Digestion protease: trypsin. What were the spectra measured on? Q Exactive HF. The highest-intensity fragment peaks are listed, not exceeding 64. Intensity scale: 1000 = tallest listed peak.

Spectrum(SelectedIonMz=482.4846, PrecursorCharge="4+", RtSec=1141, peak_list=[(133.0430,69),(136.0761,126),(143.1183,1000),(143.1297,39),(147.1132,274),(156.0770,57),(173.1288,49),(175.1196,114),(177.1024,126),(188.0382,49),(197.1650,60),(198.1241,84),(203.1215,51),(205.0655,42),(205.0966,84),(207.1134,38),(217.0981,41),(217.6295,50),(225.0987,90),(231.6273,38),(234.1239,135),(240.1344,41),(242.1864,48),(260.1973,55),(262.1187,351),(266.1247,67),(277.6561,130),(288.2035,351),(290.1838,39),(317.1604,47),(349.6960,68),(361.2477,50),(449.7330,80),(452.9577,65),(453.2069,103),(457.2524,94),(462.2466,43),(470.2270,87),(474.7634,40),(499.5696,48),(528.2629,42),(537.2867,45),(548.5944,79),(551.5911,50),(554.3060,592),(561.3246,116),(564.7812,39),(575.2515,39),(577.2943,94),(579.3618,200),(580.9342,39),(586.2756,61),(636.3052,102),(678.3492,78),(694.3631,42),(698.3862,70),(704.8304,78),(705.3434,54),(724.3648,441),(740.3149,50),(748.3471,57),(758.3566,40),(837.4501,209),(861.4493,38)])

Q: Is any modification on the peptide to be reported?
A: Yes, the peptide carries carbamidomethylation on the N-terminus.

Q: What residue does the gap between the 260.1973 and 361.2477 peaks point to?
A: The match is threonine (T): gap 101.0504, residue mass 101.0477.

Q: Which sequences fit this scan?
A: [+57.0215]-LNFSHGSHEYHAETIK
Certainty: probable

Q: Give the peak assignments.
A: 147.11 -> y1+ | 260.20 -> y2+ | 361.25 -> y3+ | 561.32 -> y5+ | 698.39 -> y6+ | 349.70 -> y6++ | 861.45 -> y7+ | 636.31 -> y11++ | 704.83 -> y12++ | 470.23 -> y12+++ | 748.35 -> y13++ | 586.28 -> y15+++ | 242.19 -> y2-H2O+ | 143.12 -> a1+ | 136.08 -> Imm-Y

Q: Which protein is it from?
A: Pyruvate kinase (GEV33_008774, A0A8J6HG43, Tenebrio molitor), residues 261 to 276.